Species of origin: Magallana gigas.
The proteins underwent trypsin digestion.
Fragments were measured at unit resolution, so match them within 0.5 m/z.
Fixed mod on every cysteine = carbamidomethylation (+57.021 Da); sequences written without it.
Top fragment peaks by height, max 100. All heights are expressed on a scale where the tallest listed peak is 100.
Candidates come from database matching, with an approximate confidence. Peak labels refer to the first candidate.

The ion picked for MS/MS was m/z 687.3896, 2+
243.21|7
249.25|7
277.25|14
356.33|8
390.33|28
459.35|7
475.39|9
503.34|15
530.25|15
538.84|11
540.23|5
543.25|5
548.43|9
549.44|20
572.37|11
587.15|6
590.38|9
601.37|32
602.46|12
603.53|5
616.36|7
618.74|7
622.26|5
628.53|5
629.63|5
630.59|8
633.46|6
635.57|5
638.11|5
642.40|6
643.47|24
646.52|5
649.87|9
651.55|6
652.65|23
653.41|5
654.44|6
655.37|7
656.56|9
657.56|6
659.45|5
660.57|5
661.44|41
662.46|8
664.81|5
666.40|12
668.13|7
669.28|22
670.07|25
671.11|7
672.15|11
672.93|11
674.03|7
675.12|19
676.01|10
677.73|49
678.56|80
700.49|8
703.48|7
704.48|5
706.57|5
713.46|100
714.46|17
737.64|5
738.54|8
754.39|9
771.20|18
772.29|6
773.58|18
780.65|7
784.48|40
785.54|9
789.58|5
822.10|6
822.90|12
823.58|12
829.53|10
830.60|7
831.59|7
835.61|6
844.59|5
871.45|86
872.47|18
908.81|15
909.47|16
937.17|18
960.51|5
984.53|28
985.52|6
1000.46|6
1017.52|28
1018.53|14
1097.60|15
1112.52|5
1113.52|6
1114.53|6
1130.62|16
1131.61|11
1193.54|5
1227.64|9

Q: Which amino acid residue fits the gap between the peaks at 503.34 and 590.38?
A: Measured gap 87.04 versus residue mass 87.03: a match to serine (S).

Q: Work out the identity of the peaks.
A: 616.36 [y5], 713.46 [y6 +P], 784.48 [y7 +A], 871.45 [y8 +S], 984.53 [y9 +L], 549.44 [y10²⁺ +L], 277.25 [b2 +IY], 390.33 [b3 +L], 503.34 [b4 +L], 590.38 [b5 +S], 661.44 [b6 +A], 1000.46 [b9 +PNQ], 1227.64 [b11 +NL], 243.21 [y2-NH3], 356.33 [y3-H2O], 572.37 [b5-H2O], 643.47 [b6-H2O], 249.25 [a2], 475.39 [a4], 633.46 [a6], 1097.60 [y10 or b10-NH3], 678.56 [parent-H2O²⁺], 662.46 [b6 isotope], 714.46 [y6 isotope], 785.54 [y7 isotope], 985.52 [y9 isotope]

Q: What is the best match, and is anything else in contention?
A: IYLLSAPNQNLK
Assignment confidence: 0.99
Next best: nothing close

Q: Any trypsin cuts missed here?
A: Zero missed sites.

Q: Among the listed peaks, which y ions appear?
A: y5, y6, y7, y8, y9 and y10.

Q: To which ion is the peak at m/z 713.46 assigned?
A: The peak at m/z 713.46 is y6: the last 6 residues (PNQNLK), charge 1+.

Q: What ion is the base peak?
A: Peak m/z 713.46 -> y6: the last 6 residues (PNQNLK), charge 1+.